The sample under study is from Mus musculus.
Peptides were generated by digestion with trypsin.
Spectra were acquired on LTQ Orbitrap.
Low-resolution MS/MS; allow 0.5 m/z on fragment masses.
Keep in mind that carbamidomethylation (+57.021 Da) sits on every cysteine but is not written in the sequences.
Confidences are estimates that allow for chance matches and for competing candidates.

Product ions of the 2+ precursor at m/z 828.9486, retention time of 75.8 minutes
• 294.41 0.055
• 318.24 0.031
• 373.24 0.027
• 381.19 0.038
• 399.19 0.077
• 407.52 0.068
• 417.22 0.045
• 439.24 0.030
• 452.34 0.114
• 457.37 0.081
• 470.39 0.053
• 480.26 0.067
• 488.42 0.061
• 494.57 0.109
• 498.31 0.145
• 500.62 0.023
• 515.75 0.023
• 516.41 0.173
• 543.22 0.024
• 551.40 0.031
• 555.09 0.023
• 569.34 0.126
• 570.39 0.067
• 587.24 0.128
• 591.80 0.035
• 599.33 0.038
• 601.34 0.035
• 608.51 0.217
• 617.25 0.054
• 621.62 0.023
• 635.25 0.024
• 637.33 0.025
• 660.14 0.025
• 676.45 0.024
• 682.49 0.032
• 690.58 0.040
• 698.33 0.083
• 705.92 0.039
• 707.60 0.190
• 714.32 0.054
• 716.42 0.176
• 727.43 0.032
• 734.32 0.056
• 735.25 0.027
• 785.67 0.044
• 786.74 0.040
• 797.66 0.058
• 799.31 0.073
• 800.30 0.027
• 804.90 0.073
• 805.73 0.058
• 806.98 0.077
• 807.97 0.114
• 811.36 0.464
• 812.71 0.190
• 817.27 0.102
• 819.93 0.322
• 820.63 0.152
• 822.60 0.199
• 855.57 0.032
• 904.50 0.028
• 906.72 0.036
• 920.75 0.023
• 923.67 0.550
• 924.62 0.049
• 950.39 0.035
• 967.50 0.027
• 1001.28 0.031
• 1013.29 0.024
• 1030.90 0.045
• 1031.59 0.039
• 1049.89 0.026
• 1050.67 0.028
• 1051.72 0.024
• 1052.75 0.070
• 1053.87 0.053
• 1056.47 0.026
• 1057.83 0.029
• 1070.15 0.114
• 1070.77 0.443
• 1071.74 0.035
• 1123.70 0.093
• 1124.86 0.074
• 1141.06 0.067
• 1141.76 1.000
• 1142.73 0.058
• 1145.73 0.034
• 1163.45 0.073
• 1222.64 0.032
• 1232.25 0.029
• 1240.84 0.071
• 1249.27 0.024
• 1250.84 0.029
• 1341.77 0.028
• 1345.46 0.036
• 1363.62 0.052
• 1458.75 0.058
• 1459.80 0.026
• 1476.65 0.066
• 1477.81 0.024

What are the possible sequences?
VSETVAFTDVNSILR[Label:13C(6)], secure

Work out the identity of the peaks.
y2 294.41
y3 407.52
a5 488.42
y4 494.57
b5-H2O 498.31
b5 516.41
b6-H2O 569.34
b6 587.24
y5 608.51
y6-NH3 690.58
y6 707.60
b7-H2O 716.42
precursor-H2O++ 819.93
y7 822.60
y8-NH3 906.72
y8 923.67
y8 isotope 924.62
b10-H2O 1031.59
y9-H2O 1052.75
y9-H2O isotope 1053.87
y9 1070.77
y9 isotope 1071.74
y10-H2O 1123.70
y10-H2O isotope 1124.86
y10 1141.76
y10 isotope 1142.73
b11-H2O 1145.73
y11 1240.84
b12 1250.84